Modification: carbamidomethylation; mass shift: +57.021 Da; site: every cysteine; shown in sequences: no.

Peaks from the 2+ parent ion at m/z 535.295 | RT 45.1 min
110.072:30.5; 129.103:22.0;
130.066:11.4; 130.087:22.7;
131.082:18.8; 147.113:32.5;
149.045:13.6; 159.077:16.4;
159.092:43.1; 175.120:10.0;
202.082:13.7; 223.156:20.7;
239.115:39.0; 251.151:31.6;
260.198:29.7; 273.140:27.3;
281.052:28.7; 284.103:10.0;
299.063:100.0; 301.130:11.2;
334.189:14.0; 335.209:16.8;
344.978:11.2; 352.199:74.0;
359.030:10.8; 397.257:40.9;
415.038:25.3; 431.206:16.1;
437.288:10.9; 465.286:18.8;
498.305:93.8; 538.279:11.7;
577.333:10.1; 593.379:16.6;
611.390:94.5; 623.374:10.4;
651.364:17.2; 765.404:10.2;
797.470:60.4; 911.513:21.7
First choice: ASNWLTHIK
Match probability: 99%
PTMs: none
Share of listed intensity explained: 70%
Organism: Homo sapiens
Assigned peaks: 110.072: immonium H, 129.103: y1-18, 130.087: y1-17, 131.082: a2, 147.113: y1, 159.077: b2, 159.092: immonium W, 202.082: internal SN, 223.156: internal HI-28, 239.115: internal TH, 251.151: internal HI, 260.198: y2, 301.130: internal NW, 334.189: internal LTH-18, 352.199: internal LTH, 397.257: y3, 465.286: internal LTHI, 498.305: y4, 538.279: internal WLTH, 593.379: y5-18, 611.390: y5, 797.470: y6, 911.513: y7

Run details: Sample: Homo sapiens. Fragmented using HCD.